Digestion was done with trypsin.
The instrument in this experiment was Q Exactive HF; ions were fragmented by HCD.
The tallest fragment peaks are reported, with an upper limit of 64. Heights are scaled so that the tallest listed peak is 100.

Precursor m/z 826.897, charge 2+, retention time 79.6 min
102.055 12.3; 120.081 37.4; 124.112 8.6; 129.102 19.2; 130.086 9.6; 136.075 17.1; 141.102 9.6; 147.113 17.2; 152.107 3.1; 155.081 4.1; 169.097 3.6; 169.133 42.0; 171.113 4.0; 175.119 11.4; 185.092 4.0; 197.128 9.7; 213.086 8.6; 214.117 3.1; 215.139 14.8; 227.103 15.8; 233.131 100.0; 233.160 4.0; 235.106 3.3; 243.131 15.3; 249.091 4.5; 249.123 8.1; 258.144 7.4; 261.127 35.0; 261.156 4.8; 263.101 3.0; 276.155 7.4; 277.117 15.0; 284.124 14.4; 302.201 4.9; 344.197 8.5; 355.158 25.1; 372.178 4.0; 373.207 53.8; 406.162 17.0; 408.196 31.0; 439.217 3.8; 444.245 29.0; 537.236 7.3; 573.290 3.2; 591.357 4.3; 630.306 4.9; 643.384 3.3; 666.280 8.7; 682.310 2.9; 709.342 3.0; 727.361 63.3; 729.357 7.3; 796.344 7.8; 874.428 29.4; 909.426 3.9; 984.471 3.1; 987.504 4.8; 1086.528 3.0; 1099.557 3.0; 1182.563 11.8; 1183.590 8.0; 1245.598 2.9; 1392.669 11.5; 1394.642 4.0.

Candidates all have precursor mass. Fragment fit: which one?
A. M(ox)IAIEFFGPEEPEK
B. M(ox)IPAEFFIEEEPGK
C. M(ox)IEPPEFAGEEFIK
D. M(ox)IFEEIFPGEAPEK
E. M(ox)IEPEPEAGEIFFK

D, namely M(ox)IFEEIFPGEAPEK. Counting the matched b and y ions gives 5 for A, 3 for B, 3 for C, 15 for D and 3 for E.

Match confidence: 99%
Ion assignments: 147.11 [y1] | 276.16 [y2] | 373.21 [y3] | 444.25 [y4] | 573.29 [y5] | 630.31 [y6] | 727.36 [y7] | 874.43 [y8] | 987.50 [y9] | 1245.60 [y11] | 1392.67 [y12] | 261.13 [b2] | 408.20 [b3] | 537.24 [b4] | 666.28 [b5] | 129.10 [y1-H2O] | 130.09 [y1-NH3] | 258.14 [y2-H2O] | 197.13 [b2-CH4SO] | 344.20 [b3-CH4SO] | 233.13 [a2] | 141.10 [internal AP-CO] | 155.08 [internal PG] | 169.10 [internal AP] | 215.14 [internal EI-CO] | 227.10 [internal PE] | 243.13 [internal EI] | 249.12 [internal FE-CO] | 277.12 [internal FE] | 284.12 [internal PGE] | 355.16 [internal PGEA] | 372.18 [internal EEI] | 406.16 [internal FEE] | 102.06 [immonium E] | 120.08 [immonium F]